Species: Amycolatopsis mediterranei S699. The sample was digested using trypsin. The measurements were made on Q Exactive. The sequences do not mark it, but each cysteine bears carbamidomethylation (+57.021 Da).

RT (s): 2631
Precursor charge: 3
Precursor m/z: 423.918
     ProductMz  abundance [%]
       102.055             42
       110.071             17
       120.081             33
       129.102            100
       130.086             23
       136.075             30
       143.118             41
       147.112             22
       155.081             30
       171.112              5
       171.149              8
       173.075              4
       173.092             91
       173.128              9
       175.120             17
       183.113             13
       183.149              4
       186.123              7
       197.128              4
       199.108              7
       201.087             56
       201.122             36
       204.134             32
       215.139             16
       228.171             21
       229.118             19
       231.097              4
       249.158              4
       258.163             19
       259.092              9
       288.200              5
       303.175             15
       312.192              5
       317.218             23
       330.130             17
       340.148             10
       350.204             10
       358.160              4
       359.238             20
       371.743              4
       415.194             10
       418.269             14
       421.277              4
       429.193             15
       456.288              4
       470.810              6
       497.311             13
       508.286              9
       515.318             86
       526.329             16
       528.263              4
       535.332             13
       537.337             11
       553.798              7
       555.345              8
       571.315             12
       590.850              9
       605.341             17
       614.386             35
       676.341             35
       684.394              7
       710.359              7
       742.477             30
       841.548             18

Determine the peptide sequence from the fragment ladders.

Precursor at m/z 423.918 and 3+, hence neutral mass 1268.732 Da.

The y ladder begins at 19.018 (water plus a proton) and is read from the C-terminus:
y1 147.112: +128.094 = K
y2 204.134: +57.022 = G
y3 317.218: +113.084 = L/I
y4 418.269: +101.051 = T
y5 515.318: +97.049 = P
y6 614.386: +99.068 = V
y7 742.477: +128.091 = K
y8 841.548: +99.071 = V
From the last y ion to the whole peptide (MH+): 428.19 = an unassigned stretch

b ladder, read from the N-terminal end, beginning with a proton (1.007):
b2 201.087: +200.080 = possibly A + E (order not shown)
b3 330.130: +129.043 = E
b4 429.193: +99.063 = V
b5 528.263: +99.070 = V

Reading, N- to C-terminus: (200.080 Da)EVVKVPTLGK (unresolved stretches are given as masses). L is written for L/I.

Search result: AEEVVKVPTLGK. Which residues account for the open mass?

The gap of 200.080 is AE, calculated 200.080.
The peptide's calculated mass is 1268.734 Da.

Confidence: confident, 99%
Interpreted peaks: 102.06: imm(E), 129.10: y1-H2O, 130.09: y1-NH3, 143.12: LG-CO internal, 147.11: y1, 171.11: LG internal, 173.09: a2, 186.12: y2-H2O, 197.13: VP internal, 199.11: PT internal, 201.09: b2, 201.12: y4-NH3(2+), 204.13: y2, 215.14: TL internal, 228.17: VK internal, 229.12: EV internal, 231.10: EE-CO internal, 249.16: y5-H2O(2+), 258.16: y5(2+), 259.09: EE internal, 312.19: PTL internal, 317.22: y3, 330.13: b3, 340.15: EEV-H2O internal, 358.16: EEV internal, 371.74: y7(2+), 418.27: y4, 421.28: y8(2+), 429.19: b4, 470.81: y9(2+), 497.31: y5-H2O, 515.32: y5, 526.33: y10-H2O(2+), 528.26: b5, 535.33: y10(2+), 553.80: b11-NH3(2+), 590.85: y11-H2O(2+), 614.39: y6, 742.48: y7, 841.55: y8